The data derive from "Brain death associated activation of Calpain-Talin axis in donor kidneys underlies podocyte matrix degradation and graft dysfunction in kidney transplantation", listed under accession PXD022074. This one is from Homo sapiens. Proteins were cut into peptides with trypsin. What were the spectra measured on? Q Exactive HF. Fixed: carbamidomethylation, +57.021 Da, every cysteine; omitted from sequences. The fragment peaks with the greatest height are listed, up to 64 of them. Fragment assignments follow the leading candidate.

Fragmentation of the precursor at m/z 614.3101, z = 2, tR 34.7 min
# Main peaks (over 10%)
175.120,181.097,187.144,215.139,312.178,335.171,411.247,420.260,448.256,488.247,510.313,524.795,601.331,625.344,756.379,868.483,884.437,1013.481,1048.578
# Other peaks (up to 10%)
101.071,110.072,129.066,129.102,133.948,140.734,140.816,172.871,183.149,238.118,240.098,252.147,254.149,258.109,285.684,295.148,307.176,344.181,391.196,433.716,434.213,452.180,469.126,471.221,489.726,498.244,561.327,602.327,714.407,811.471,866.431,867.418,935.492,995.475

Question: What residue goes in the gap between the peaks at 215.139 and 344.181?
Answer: Gap 129.042: glutamate (E), residue mass 129.043.

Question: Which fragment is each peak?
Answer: 101.071 is imm Q; 110.072 is imm H; 175.120 is y1; 187.144 is a2; 215.139 is b2; 240.098 is internal EQ-H2O; 258.109 is internal EQ; 295.148 is y2-NH3; 312.178 is y2; 344.181 is b3; 411.247 is y3; 433.716 is y7-H2O²⁺; 434.213 is y7-NH3²⁺; 498.244 is y8-H2O²⁺; 510.313 is y4; 625.344 is y5; 756.379 is y6; 866.431 is y7-H2O; 867.418 is y7-NH3; 884.437 is y7; 995.475 is y8-H2O; 1013.481 is y8

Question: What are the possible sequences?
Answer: TLEQMDVVHR (confidence 99%)

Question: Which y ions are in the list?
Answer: y1, y2, y3, y4, y5, y6, y7 and y8.

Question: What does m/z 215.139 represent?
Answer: m/z 215.139 is labelled b2, which refers to the first 2 residues (TL), charge 1+.

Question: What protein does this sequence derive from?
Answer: Dipeptidase 1 (DPEP1, P16444), residues 98 to 107.

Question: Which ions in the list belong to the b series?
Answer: b2 and b3.